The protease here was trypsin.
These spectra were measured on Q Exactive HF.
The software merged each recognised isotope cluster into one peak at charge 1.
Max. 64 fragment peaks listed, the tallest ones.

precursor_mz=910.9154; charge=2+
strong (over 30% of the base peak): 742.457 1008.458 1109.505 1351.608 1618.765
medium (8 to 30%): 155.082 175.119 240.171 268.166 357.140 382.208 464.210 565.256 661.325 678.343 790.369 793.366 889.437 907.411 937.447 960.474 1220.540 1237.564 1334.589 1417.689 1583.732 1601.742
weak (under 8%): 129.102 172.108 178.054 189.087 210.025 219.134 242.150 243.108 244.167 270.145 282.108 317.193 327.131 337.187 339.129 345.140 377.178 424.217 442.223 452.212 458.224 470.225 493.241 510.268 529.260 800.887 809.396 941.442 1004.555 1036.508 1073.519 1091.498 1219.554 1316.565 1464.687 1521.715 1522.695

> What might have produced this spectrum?
DSPGINQTTNDITSSDR (confidence 0.99)

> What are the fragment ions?
mz,ion
155.082,int PG
175.119,y1
189.087,int TS
243.108,int NQ
268.166,int PGI
282.108,b3-H2O
339.129,b4-H2O
357.140,b4
377.178,y3
382.208,int PGIN
452.212,b5-H2O
464.210,y4
470.225,b5
510.268,int PGINQ
565.256,y5
678.343,y6
793.366,y7
800.887,y15-H2O²⁺
907.411,y8
1008.458,y9
1091.498,y10-H2O
1109.505,y10
1219.554,y11-H2O
1220.540,y11-NH3
1237.564,y11
1334.589,y12-NH3
1351.608,y12
1464.687,y13
1521.715,y14
1601.742,y15-NH3
1618.765,y15

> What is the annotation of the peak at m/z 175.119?
m/z 175.119, ion y1, the last residue (R), charge 1+.

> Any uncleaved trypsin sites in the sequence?
No, none.

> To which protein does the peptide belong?
Histidine permease (HIP1, P06775, Saccharomyces cerevisiae), residues 53 to 69.